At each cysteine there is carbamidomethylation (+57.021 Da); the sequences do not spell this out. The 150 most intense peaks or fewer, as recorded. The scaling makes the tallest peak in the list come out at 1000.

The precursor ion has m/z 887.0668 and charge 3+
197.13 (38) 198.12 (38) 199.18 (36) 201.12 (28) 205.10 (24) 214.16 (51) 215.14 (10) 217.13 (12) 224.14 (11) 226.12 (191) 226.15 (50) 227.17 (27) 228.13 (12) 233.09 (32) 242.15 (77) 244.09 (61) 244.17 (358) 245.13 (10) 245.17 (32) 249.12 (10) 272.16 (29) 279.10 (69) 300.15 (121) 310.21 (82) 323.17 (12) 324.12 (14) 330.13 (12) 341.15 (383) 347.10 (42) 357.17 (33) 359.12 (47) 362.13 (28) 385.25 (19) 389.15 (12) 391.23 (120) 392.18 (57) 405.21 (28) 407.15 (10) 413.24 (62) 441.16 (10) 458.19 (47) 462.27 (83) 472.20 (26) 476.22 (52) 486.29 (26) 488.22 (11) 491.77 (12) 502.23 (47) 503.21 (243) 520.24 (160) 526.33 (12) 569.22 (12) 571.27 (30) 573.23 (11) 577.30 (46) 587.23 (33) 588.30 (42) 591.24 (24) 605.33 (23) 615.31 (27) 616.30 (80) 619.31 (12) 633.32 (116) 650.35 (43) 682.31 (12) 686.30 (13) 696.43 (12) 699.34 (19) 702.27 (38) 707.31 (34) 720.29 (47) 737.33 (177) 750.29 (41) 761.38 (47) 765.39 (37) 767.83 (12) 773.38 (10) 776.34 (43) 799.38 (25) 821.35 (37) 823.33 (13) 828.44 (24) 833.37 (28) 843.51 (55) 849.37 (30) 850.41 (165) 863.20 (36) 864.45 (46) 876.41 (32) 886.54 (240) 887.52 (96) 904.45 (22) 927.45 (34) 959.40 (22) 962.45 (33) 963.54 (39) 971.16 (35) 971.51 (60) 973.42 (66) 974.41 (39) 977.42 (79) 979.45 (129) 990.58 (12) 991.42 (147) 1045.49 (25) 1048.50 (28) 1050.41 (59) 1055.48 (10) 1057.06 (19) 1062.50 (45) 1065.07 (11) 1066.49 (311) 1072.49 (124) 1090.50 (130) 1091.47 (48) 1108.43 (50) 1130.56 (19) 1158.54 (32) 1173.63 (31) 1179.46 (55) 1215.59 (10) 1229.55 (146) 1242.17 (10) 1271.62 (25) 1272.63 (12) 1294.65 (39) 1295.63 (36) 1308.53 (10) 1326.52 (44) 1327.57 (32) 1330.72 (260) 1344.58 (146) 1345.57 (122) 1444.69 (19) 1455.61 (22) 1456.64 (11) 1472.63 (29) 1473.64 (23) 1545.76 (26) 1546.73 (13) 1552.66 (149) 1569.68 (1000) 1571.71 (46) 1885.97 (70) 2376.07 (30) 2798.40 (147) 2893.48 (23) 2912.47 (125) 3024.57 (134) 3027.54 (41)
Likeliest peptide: QIYDIQDDVPQDYSELCDAFPK
Estimated confidence: 99%
Chemical formula: C117H171N27O42S
Monoisotopic mass: 2658.1796 Da
Explained intensity: 58%
Backbone bonds with an ion: 18 of 21
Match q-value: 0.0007
Source protein: NACHT domain-containing protein (NEMVEDRAFT_v1g94204, A7RUS0)
Position in protein: 373-394
Organism: Nematostella vectensis
Measured neutral mass: 2658.179 Da
Residues the ladder does not order: Q1-I2, D8-V9, P21-K22
What each peak is:
- y2+, 244.17
- y3+, 391.23
- y4+, 462.27
- y5+, 577.30
- y6+, 737.33
- y7+, 850.41
- y8+, 979.45
- y9+, 1066.49
- y10+, 1229.55
- y11+, 1344.58
- y12+, 1472.63
- y13+, 1569.68
- b2+, 242.15
- b3+, 405.21
- b4+, 520.24
- b5+, 633.32
- b6+, 761.38
- b7+, 876.41
- b9+, 1090.50
- y2-H2O+, 226.15
- y12-NH3+, 1455.61
- y13-NH3+, 1552.66
- y13-H2O++, 776.34
- b2-H2O+, 224.14
- b4-H2O+, 502.23
- b4-NH3+, 503.21
- b5-H2O+, 615.31
- b5-NH3+, 616.30
- b8-H2O+, 973.42
- b8-NH3+, 974.41
- b9-H2O+, 1072.49
- a2+, 214.16
- a5+, 605.33
- int VP, 197.13
- int PQ-CO, 198.12
- int FP-CO, 217.13
- int PQ, 226.12
- int QD, 244.09
- int FP, 245.13
- int YD, 279.10
- int DDV, 330.13
- int PQD, 341.15
- int CDA, 347.10
- int DIQ, 357.17
- int QDD, 359.12
- int LCD, 389.15
- int IYD, 392.18
- int QDY, 407.15
- int QDDV, 458.19
- int DIQD, 472.20
- int PQDYS, 591.24
- int PQDYSE, 720.29
- y2+ M+1, 245.17
- y12+ M+1, 1473.64

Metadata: Source organism: Nematostella vectensis. Digested with trypsin. MS/MS acquired on Q Exactive. These are deconvoluted peaks, so an ion of higher charge, the precursor included, can appear at its 1+ m/z.